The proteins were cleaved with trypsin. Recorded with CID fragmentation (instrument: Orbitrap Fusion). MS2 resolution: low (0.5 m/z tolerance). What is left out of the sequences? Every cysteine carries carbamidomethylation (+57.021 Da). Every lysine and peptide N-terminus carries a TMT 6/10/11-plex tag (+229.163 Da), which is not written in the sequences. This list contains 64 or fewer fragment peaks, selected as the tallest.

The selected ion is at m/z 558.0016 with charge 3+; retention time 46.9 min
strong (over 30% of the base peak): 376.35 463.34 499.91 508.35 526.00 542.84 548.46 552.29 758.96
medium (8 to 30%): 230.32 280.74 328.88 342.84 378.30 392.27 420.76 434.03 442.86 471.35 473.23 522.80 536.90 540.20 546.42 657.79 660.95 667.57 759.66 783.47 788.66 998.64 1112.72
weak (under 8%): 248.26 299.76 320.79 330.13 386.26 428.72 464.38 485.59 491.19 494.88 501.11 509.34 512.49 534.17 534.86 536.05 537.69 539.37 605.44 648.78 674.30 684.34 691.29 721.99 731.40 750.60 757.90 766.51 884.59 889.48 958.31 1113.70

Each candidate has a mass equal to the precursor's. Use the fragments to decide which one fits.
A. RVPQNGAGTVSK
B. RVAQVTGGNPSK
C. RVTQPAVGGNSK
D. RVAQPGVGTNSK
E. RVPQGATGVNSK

Chosen: B (RVAQVTGGNPSK). Looking at matched b and y ions, we get 6 for A, 22 for B, 10 for C, 10 for D and 7 for E.

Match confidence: almost certain
Peak labels: 280.74 y3++ | 342.84 b4++ | 376.35 y1+ | 392.27 b5++ | 434.03 b6-H2O++ | 442.86 b6++ | 463.34 y2+ | 464.38 y2+ 13C | 471.35 b7++ | 485.59 b2+ | 494.88 y8++ | 499.91 b8++ | 539.37 b3-NH3+ | 552.29 p-H2O+++ | 605.44 b10++ | 667.57 b4-NH3+ | 684.34 b4+ | 731.40 y5+ | 766.51 b5-NH3+ | 783.47 b5+ | 788.66 y6+ | 884.59 b6+ | 889.48 y7+ | 998.64 b8+ | 1112.72 b9+ | 1113.70 b9+ 13C